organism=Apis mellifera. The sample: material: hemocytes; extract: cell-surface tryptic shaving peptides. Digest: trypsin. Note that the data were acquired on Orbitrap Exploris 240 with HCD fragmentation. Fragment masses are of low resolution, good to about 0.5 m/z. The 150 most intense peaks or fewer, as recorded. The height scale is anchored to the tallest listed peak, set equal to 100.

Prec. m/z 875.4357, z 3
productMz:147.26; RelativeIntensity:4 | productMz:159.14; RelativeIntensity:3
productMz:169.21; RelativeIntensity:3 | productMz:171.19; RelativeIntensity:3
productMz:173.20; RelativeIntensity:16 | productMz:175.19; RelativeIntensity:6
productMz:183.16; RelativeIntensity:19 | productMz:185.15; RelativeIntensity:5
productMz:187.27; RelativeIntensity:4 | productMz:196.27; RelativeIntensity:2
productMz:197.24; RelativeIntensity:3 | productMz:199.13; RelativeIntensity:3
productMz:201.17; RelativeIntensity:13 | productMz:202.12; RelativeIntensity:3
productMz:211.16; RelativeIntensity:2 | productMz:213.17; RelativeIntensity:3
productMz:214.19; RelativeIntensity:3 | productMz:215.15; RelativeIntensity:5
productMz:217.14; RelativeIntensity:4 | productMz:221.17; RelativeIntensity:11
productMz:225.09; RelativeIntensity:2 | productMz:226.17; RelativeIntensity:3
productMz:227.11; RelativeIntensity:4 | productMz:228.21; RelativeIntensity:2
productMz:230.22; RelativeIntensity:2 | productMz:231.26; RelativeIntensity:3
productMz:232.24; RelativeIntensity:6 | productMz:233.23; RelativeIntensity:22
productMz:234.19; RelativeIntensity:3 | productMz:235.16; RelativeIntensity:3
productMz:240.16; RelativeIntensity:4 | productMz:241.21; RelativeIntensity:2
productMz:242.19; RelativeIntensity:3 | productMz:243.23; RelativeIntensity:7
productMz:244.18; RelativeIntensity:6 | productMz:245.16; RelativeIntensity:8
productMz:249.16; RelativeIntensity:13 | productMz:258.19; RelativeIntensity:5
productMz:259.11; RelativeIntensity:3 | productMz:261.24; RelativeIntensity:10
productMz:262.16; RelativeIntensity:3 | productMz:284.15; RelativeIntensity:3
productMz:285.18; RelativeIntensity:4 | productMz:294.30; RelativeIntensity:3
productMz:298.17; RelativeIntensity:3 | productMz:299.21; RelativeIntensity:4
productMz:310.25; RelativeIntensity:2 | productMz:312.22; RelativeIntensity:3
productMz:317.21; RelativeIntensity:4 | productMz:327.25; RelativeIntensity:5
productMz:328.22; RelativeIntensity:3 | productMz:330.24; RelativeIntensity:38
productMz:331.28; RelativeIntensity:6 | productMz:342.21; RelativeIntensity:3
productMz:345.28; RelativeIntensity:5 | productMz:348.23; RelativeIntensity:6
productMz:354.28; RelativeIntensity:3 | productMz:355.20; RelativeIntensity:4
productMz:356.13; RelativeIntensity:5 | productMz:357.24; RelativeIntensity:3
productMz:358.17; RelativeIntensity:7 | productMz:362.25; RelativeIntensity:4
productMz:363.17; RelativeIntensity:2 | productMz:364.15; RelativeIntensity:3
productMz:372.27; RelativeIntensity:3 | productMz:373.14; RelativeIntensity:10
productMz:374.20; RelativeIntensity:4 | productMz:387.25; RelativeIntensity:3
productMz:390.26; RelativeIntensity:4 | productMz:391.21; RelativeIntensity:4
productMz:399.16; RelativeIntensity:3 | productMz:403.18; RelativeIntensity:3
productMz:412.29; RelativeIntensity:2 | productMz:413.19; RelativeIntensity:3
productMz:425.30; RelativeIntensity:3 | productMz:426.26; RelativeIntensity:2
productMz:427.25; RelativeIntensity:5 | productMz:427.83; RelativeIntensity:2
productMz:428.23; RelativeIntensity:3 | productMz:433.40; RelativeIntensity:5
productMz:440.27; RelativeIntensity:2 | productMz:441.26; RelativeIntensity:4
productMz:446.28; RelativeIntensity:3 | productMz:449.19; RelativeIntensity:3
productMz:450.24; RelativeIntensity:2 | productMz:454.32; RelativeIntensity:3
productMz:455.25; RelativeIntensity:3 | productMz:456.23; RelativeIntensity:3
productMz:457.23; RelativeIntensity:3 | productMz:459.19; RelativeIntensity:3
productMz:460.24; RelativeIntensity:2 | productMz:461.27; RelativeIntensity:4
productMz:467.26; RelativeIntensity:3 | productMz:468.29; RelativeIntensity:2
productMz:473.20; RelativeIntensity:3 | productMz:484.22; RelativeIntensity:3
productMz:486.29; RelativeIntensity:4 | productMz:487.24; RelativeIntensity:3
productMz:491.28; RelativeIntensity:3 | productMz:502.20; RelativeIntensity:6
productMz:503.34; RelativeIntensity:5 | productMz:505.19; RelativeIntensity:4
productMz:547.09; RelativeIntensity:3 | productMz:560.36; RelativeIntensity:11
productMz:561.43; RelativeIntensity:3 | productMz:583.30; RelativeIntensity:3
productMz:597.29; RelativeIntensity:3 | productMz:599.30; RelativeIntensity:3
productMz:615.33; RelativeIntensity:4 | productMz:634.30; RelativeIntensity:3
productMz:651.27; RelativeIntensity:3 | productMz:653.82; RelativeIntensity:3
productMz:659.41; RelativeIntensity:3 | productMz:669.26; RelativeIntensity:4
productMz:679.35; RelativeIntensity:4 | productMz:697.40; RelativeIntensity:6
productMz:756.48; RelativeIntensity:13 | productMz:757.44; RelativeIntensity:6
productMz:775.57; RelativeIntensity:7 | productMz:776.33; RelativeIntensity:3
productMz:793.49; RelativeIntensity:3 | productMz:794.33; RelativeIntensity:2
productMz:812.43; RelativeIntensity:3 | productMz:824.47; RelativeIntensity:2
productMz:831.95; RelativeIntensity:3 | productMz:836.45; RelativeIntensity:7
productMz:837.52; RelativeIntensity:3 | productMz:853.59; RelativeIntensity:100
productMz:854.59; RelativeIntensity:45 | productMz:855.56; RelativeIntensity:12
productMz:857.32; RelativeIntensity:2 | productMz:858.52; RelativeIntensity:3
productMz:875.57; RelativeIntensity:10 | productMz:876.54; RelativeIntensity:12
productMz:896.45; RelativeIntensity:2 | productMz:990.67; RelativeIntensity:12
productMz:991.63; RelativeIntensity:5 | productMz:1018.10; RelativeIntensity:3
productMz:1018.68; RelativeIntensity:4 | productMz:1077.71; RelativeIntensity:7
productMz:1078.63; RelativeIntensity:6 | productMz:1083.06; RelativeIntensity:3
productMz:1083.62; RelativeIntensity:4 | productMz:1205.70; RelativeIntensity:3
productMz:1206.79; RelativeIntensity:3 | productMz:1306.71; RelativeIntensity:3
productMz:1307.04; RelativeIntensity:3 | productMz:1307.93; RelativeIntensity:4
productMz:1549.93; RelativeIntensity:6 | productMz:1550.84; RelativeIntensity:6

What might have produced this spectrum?
VTFLEDEQINETQSHPPVGGTIGR
How sure: secure

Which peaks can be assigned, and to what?
173.20 (a_2 or y_3(2+)), 175.19 (y_1), 183.16 (b_2-18), 201.17 (b_2), 232.24 (y_2), 330.24 (b_3-18 or y_7(2+)), 345.28 (y_3), 348.23 (b_3), 446.28 (y_4), 461.27 (b_4), 560.36 (y_6), 561.43 (y_6 iso1), 659.41 (y_7), 756.48 (y_8), 757.44 (y_8 iso1), 853.59 (y_9), 854.59 (y_9 iso1), 990.67 (y_10), 991.63 (y_10 iso1), 1018.10 (y_19(2+)), 1077.71 (y_11), 1205.70 (y_12), 1306.71 (y_13), 1549.93 (y_15), 1550.84 (y_15 iso1)

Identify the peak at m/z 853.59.
m/z 853.59 is due to y_9, that is, the last 9 residues (PPVGGTIGR), charge 1+.

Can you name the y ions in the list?
y1, y2, y3, y4, y6, y7, y8, y9, y10, y11, y12, y13, y15 and y19.

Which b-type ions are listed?
b2, b3 and b4.

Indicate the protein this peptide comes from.
Double-stranded RNA-binding protein Staufen homolog 2 isoform X1 (LOC551666, A0A7M7GS10), residues 612 to 635.